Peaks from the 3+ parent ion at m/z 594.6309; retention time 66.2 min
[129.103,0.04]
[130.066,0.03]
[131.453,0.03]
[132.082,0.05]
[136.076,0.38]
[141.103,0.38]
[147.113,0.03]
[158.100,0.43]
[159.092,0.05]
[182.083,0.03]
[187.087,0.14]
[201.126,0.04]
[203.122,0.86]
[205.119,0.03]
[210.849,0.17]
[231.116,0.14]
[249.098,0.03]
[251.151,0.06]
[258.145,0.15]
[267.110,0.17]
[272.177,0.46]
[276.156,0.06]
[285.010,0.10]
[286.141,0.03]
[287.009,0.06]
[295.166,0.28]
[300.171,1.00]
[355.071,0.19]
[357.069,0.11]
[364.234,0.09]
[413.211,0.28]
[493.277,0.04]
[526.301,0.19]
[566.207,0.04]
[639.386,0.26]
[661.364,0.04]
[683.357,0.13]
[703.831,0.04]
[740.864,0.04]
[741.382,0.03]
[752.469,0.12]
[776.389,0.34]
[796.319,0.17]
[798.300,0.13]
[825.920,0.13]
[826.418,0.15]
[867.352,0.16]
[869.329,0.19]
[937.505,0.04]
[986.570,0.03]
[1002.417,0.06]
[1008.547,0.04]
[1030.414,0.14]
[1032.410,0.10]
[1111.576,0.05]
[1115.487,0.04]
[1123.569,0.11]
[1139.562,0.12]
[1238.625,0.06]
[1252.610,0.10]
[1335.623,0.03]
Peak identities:
129.103  y1-H2O
130.066  y2-NH3^2
136.076  immonium Y
147.113  y1
203.122  a2
231.116  b2
249.098  int(HE-H2O)
251.151  int(LH)
258.145  y2-H2O
267.110  int(HE)
276.156  y2
286.141  int(VAD)
364.234  int(LLH)
413.211  y3
493.277  int(LLHE)
526.301  y4
639.386  y5
683.357  y11^2
740.864  y12^2
752.469  y6
776.389  y13^2
796.319  b7
825.920  y14^2
826.418  y14^2 13C
867.352  b8
986.570  y8
1002.417  a9
1030.414  b9
1123.569  y9
1252.610  y10
First choice: MVADLEDAYILLHEK with a sodium ion in place of a proton (+21.982 Da) (unlocalised)
Conf.: 0.90
Observed mass: 1780.871 Da

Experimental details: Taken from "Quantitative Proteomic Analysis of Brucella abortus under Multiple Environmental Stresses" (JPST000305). The sample derives from Brucella abortus. Conditions of this sample: strain: 104-M; material: cells. Proteolysis was carried out with trypsin. Measurements were performed with Q Exactive as the instrument.